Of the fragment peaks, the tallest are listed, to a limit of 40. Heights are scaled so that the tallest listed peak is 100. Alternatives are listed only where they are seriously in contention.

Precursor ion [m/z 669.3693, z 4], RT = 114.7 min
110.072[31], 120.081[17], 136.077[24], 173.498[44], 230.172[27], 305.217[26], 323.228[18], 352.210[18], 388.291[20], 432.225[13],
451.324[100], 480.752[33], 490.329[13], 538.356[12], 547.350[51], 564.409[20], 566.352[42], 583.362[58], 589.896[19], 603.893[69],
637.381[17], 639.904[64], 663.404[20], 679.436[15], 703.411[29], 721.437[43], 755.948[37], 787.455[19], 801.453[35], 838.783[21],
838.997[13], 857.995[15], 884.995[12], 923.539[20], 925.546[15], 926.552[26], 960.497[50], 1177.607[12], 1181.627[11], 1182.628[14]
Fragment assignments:
y1 +K(tmtpro): 451.324
y2 +D: 566.352
y3 +H: 703.411
y3^2: 352.210
y4^2 +C(cam): 432.225
y5 +P: 960.497
y5^2: 480.752
b2 +(tmtpro)-EL: 547.350
b3^2 +K(tmtpro): 490.329
b5^2 +GE: 583.362
b6^2 +L: 639.904
b7^2 +Y: 721.437
b8^2 +C(cam): 801.453
b9^2 +L: 857.995
Imm-H: 110.072
Imm-Y: 136.077
tag ion: 305.217
Assignment: (tmtpro)-ELK(tmtpro)GELYC(cam)LPC(cam)HDK(tmtpro) [confident]
Modifications: a TMTpro tag on the N-terminus, a TMTpro tag on K3, carbamidomethylation on C8, carbamidomethylation on C11 and a TMTpro tag on K14
Theoretical neutral mass: 2673.4440 Da
Precursor error: +1.5 ppm
Bonds covered: 11 of 13
Residues the ladder does not order: E1-L2, G4-E5

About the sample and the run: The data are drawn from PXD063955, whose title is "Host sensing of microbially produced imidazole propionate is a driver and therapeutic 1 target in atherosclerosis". The sample under study is from Mus musculus. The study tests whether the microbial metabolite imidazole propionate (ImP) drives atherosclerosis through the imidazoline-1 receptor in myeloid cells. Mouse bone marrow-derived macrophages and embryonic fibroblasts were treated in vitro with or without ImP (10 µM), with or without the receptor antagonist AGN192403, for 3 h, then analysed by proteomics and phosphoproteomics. The proteins underwent trypsin digestion. Peptides were fragmented with HCD and the spectra were recorded on Orbitrap Fusion.